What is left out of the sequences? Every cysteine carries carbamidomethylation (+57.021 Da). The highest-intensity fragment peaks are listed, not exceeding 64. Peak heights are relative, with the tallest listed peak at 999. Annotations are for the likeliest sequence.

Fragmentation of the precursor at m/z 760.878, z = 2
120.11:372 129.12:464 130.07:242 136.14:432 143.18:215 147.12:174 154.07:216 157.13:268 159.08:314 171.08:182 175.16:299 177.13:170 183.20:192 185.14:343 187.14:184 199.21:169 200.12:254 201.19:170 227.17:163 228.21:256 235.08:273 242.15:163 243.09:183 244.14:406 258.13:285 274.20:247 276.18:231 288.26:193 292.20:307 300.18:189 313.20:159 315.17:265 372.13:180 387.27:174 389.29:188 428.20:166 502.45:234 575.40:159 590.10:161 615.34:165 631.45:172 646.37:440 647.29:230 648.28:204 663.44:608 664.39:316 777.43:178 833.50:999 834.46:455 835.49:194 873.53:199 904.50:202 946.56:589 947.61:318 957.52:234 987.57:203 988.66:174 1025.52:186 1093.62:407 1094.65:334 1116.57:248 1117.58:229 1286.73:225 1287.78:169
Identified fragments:
147.12 y1
276.18 y2
389.29 y3
502.45 y4
631.45 y5
873.53 y7
987.57 y8
1116.57 y9
615.34 y10++
1286.73 y11
235.08 b2
292.20 b3
129.12 y1-H2O
258.13 y2-H2O
274.20 b3-H2O
387.27 b4-H2O
1287.78 y11 13C
Best match: SM[Oxidation]GLENIEELIEK
How sure: 0.99
Mods: oxidation on M2 | Molecular formula: C64H109N15O25S | Calculated mass: 1519.7440 Da | Share of listed intensity explained: 23% | Measured neutral mass: 1519.741 Da | Residues whose order the peaks leave open: S1-M2, I7-E8

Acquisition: Material from Exaiptasia diaphana was analysed. Recorded for this sample: material: host tissue fraction (symbionts removed). Proteolytic enzyme: trypsin. These are HCD spectra acquired on Orbitrap Fusion Lumos. MS2 resolution: low (0.5 m/z tolerance).